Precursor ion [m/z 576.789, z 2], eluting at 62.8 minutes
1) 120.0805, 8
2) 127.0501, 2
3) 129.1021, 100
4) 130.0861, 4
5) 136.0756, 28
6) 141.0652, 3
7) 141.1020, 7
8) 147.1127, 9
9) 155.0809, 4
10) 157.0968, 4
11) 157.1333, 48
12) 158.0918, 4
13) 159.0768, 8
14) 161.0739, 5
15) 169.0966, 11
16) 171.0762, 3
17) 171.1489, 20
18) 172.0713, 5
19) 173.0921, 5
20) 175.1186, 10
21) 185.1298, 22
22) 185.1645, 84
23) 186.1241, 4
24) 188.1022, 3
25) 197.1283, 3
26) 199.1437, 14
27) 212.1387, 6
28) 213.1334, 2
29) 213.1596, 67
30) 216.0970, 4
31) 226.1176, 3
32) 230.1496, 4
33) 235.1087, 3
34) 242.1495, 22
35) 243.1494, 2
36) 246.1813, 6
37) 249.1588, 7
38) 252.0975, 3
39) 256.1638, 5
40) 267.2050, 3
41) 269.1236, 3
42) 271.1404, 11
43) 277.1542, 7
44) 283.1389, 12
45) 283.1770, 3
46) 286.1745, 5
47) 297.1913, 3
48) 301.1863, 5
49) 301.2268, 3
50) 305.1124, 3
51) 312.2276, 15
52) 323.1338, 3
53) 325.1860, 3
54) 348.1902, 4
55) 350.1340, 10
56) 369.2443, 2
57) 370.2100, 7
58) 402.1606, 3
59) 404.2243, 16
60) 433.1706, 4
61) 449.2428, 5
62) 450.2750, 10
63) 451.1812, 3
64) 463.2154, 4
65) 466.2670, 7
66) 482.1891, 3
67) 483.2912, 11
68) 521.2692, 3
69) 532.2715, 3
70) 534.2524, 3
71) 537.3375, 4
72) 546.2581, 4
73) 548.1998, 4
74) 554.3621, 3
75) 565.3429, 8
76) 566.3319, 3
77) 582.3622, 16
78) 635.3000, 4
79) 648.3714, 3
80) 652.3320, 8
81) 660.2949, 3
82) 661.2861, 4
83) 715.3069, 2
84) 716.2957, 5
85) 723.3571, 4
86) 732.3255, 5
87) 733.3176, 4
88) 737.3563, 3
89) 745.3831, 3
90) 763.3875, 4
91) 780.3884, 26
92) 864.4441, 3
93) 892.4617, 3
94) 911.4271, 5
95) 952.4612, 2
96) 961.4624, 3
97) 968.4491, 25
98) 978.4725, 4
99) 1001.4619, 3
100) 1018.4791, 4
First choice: ALGMGASDGFVK, probability 99%
Chemical formula: C50H81N13O16S
Matched intensity: 33%
Backbone bonds with an ion: 7 of 11
Taxon: Cupriavidus metallidurans
Annotation: 120.0805 is F immonium | 129.1021 is y1-H2O | 130.0861 is y1-NH3 | 147.1127 is y1 | 157.1333 is a2 | 185.1298 is b2 | 216.0970 is internal-GAS | 242.1495 is b3 | 246.1813 is y2 | 450.2750 is y4 | 635.3000 is y6-NH3 | 652.3320 is y6 | 780.3884 is y8 | 911.4271 is y9 | 968.4491 is y10

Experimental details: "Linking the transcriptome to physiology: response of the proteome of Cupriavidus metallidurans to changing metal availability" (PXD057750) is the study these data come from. The biological source of the sample is Cupriavidus metallidurans CH34. Sample details: medium: Tris-buffered mineral salt medium with sodium gluconate. Digestion protease: trypsin. These are HCD spectra acquired on Orbitrap Exploris 480.